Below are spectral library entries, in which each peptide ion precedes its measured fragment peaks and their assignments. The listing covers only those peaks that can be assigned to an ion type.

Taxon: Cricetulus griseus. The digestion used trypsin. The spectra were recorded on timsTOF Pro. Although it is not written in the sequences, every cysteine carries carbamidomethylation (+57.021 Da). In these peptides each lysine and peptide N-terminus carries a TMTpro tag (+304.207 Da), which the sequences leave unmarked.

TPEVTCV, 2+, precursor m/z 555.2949
- 832.464 (4) b5
- 814.459 (8) b5-H2O
- 731.425 (21) b4
- 703.428 (14) a4
- 632.356 (100) b3
- 604.361 (22) a3
- 406.262 (58) b1
- 378.267 (8) a1
- 278.117 (5) y2
- 118.085 (4) y1
Confidence: strong, 95%

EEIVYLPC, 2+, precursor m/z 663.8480
- 938.517 (27) b5
- 775.450 (100) b4
- 747.460 (23) a4
- 676.382 (55) b3
- 648.385 (14) a3
- 563.298 (40) b2
- 535.308 (6) a2
- 434.258 (11) b1
- 276.102 (20) y2
- 179.050 (38) y1
- 136.078 (68) immonium Y
Confidence: very strong, 99%

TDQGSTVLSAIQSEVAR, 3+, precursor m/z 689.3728
- 1073.595 (32) y10
- 960.509 (100) y9
- 894.445 (61) b6
- 876.437 (43) b6-H2O
- 873.479 (64) y8
- 802.447 (20) y7
- 793.401 (41) b5
- 775.384 (21) b5-H2O
- 706.364 (63) b4
- 649.342 (18) b3
- 561.300 (32) y5
- 521.291 (31) b2
- 175.117 (22) y1
Confidence: very strong, 99%

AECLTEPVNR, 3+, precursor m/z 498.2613
- 715.374 (45) y6
- 665.328 (55) b3
- 637.332 (51) a3
- 614.325 (29) y5
- 596.321 (15) y5-H2O
- 505.294 (79) b2
- 485.282 (100) y4
- 477.297 (22) a2
- 468.259 (24) y4-NH3
- 388.229 (16) y3
- 376.253 (69) b1
- 348.257 (13) a1
- 311.174 (27) int PVN
- 305.215 (13) cleaved tag
- 175.119 (37) y1
Confidence: very strong, 99%